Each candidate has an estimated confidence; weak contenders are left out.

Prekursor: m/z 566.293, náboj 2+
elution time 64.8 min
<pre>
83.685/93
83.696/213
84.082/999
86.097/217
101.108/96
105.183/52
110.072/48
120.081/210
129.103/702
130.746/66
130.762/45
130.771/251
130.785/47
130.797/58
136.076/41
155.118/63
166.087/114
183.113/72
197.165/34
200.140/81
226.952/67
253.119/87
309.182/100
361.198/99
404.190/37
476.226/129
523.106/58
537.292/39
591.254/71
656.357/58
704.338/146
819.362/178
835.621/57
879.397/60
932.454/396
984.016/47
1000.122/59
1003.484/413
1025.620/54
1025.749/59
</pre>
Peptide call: KALDLDDRW
Assignment confidence: very high, 99%
Mods: none
Chemical formula: C50H78N14O16
Monoisotopic mass: 1130.5720 Da
Bond coverage: 7 of 8
Source protein: BRCA1-A complex subunit Abraxas 1 (ABRAXAS1, Q6UWZ7)
Location: 347-355
Species: Homo sapiens
Fragment matches:
<pre>
83.685/93 <unknown>
83.696/213 <unknown>
84.082/999 <imm(K-NH3)>
86.097/217 <imm(L/I)>
101.108/96 <a1>
105.183/52 <unknown>
110.072/48 <unknown>
120.081/210 <unknown>
129.103/702 <unknown>
130.746/66 <unknown>
130.762/45 <unknown>
130.771/251 <unknown>
130.785/47 <unknown>
130.797/58 <unknown>
136.076/41 <unknown>
155.118/63 <unknown>
166.087/114 <unknown>
183.113/72 <b2-NH3>
197.165/34 <unknown>
200.140/81 <b2>
226.952/67 <unknown>
253.119/87 <unknown>
309.182/100 <unknown>
361.198/99 <y2>
404.190/37 <unknown>
476.226/129 <y3>
523.106/58 <unknown>
537.292/39 <unknown>
591.254/71 <y4>
656.357/58 <b6>
704.338/146 <y5>
819.362/178 <y6>
835.621/57 <unknown>
879.397/60 <unknown>
932.454/396 <y7>
984.016/47 <unknown>
1000.122/59 <unknown>
1003.484/413 <y8>
1025.620/54 <unknown>
1025.749/59 <unknown>
</pre>

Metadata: The sample was taken from Homo sapiens. Conditions of this sample: material: leukemic blasts; clinical group: acute myeloid leukemia; extract: MHC class I peptides. The samples were not digested with a protease. Source instrument: Q Exactive HF.